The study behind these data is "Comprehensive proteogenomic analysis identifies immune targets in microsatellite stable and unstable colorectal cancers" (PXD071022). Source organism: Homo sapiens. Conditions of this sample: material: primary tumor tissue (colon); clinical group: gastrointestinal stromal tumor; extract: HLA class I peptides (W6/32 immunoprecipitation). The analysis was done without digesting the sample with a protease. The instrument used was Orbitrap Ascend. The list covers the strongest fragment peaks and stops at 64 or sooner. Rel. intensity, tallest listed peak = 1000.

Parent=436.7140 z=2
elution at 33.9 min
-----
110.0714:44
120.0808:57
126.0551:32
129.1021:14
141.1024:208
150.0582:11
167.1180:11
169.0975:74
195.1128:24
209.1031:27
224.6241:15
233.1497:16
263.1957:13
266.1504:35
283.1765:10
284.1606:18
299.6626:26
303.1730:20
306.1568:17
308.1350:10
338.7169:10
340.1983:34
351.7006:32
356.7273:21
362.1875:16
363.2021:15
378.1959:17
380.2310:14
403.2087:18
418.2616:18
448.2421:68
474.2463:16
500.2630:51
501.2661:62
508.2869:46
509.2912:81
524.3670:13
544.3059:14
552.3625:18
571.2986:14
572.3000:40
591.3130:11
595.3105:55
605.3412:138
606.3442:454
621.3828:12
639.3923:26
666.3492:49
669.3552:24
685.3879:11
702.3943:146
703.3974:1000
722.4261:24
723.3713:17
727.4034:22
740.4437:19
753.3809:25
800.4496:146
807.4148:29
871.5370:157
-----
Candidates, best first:
  RPGHFAGM, 0.90
Error: +1.3 ppm
Share of listed intensity explained: 9%
Bonds covered: 4 of 7
From protein: Monoglyceride lipase (MGLL, Q99685)
Taxon: Homo sapiens
Neutral mass: 871.413 Da
Order taken from the database: R1-H4
Peaks accounted for:
-----
110.0714:44 immonium H
120.0808:57 immonium F
126.0551:32 n/a
129.1021:14 n/a
141.1024:208 n/a
150.0582:11 y1
167.1180:11 n/a
169.0975:74 n/a
195.1128:24 n/a
209.1031:27 n/a
224.6241:15 b4++
233.1497:16 n/a
263.1957:13 n/a
266.1504:35 n/a
283.1765:10 n/a
284.1606:18 n/a
299.6626:26 n/a
303.1730:20 n/a
306.1568:17 n/a
308.1350:10 n/a
338.7169:10 n/a
340.1983:34 n/a
351.7006:32 n/a
356.7273:21 n/a
362.1875:16 b7++
363.2021:15 n/a
378.1959:17 n/a
380.2310:14 n/a
403.2087:18 n/a
418.2616:18 n/a
448.2421:68 b4
474.2463:16 n/a
500.2630:51 n/a
501.2661:62 n/a
508.2869:46 n/a
509.2912:81 n/a
524.3670:13 n/a
544.3059:14 n/a
552.3625:18 n/a
571.2986:14 n/a
572.3000:40 n/a
591.3130:11 n/a
595.3105:55 b5
605.3412:138 n/a
606.3442:454 n/a
621.3828:12 n/a
639.3923:26 n/a
666.3492:49 b6
669.3552:24 n/a
685.3879:11 n/a
702.3943:146 n/a
703.3974:1000 n/a
722.4261:24 n/a
723.3713:17 b7
727.4034:22 n/a
740.4437:19 n/a
753.3809:25 n/a
800.4496:146 n/a
807.4148:29 n/a
871.5370:157 n/a
-----
Further peaks fit a co-eluting peptide: APPPPAHAL [z=2] - b2 169.0975, b3 266.1504, y3 340.1983, b4 363.2021, y5 508.2869, y6 605.3412, y7 702.3943